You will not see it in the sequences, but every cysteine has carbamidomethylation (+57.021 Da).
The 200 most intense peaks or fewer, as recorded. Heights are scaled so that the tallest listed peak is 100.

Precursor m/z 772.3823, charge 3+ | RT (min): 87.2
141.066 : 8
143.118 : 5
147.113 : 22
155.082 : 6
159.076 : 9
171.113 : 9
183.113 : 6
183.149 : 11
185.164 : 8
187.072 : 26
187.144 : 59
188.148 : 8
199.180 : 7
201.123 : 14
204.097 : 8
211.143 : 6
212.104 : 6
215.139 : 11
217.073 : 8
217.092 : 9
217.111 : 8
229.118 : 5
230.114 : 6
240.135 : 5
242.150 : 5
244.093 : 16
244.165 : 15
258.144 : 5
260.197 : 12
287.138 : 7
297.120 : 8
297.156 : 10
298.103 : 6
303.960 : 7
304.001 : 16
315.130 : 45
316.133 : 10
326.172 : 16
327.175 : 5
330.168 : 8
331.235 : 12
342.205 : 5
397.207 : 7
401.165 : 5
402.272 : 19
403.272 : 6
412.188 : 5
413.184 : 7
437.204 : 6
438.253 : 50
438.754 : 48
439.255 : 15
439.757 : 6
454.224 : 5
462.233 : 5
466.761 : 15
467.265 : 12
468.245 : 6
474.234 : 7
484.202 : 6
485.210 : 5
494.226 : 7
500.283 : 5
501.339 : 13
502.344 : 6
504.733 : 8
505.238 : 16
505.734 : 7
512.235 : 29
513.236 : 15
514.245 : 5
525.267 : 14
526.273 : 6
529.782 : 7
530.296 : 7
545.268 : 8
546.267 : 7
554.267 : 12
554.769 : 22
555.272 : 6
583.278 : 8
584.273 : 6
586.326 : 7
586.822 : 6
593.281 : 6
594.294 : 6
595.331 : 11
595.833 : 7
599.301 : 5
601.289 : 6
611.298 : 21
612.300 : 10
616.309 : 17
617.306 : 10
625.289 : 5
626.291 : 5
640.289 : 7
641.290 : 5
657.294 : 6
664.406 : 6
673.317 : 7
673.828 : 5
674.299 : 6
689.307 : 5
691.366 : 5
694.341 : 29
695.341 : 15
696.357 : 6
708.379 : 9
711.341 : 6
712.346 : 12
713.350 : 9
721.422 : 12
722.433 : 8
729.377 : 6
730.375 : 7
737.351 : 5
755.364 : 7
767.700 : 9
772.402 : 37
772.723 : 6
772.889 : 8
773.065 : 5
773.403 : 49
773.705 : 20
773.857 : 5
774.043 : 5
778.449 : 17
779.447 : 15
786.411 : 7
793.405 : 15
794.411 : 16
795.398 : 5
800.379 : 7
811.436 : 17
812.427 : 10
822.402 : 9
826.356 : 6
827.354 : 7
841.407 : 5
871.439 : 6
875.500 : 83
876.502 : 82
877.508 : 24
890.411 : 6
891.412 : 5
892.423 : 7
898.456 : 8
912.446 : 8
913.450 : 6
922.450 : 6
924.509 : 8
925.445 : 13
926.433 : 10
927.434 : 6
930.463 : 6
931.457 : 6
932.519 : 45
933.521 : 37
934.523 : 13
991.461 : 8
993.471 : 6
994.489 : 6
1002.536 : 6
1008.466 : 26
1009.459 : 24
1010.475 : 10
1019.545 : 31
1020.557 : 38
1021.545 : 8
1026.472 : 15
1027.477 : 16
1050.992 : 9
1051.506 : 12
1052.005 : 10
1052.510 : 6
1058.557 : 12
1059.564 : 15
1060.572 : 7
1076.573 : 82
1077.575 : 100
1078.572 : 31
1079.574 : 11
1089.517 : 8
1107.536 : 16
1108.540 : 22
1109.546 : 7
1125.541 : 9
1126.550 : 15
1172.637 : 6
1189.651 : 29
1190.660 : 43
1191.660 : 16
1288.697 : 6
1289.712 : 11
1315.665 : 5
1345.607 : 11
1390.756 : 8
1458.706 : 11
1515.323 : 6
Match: none found
Measured neutral mass: 2314.125 Da

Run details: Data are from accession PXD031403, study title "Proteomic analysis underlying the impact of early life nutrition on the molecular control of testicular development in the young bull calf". Sample organism: Bos taurus. Sample conditions: material: testes parenchyma. Proteins were subjected to digestion with trypsin. Data were collected with HCD fragmentation on Q Exactive.